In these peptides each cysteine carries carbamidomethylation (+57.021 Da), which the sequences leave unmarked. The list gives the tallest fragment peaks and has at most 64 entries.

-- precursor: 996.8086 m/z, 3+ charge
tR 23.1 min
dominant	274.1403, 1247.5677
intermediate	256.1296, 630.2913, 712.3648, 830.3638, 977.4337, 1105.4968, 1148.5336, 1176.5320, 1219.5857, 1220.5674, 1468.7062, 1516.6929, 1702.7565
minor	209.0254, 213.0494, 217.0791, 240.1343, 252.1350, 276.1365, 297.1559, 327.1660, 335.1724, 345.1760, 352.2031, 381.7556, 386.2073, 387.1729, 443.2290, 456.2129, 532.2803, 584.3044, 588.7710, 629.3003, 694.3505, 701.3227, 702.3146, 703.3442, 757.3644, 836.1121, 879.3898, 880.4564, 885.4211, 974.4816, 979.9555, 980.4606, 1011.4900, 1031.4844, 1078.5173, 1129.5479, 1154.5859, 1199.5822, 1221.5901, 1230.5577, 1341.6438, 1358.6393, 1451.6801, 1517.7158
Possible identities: {"SQREEAEFQAAPTAGEKQPAMSLEGAPAS": "strong"}
Formula: C125H198N36O47S
Calculated mass: 2987.3931 Da
Intensity explained: 74%
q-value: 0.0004
Taxon: Nitrospira moscoviensis
Observed mass: 2987.404 Da
Order not shown by the fragments: S1-E5, P12-A14, G15-E16, K17-Q18, P19-M21, S22-G25, P27-S29
Ions assigned: y(3) at 274.1403 | y(4) at 345.1760 | b(5) at 630.2913 | b(6) at 701.3227 | b(7) at 830.3638 | b(8) at 977.4337 | b(9) at 1105.4968 | b(10) at 1176.5320 | b(10)^2 at 588.7710 | b(11) at 1247.5677 | b(14) at 1516.6929 | b(16) at 1702.7565 | b(18)^2 at 979.9555 | b(21)^2 at 1129.5479 | y(3)-18 at 256.1296 | y(4)-18 at 327.1660 | b(11)-17 at 1230.5577 | b(23)-18^2 at 1220.5674 | a(10) at 1148.5336 | int AAP at 240.1343 | int FQ at 276.1365 | int QPA at 297.1559 | int EKQ at 386.2073 | int PAMS at 387.1729 | int GEKQ at 443.2290 | int PTAGE at 456.2129 | int PTAGEK at 584.3044 | int PAMSLE at 629.3003 | b(18)^2+i at 980.4606

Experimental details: The sample was sourced from Nitrospira moscoviensis. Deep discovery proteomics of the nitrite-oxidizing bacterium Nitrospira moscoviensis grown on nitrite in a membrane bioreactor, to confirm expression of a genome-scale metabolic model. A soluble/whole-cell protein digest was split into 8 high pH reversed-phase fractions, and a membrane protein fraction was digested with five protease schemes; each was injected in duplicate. Conditions of this sample: strain: M-1; genome: NZ_CP011801.1; material: cells; medium: NOB mineral salts medium with nitrite; setting: membrane bioreactor, steady state; extract: membrane protein fraction (DDM solubilised). Digest: trypsin. MS/MS acquired on Q Exactive.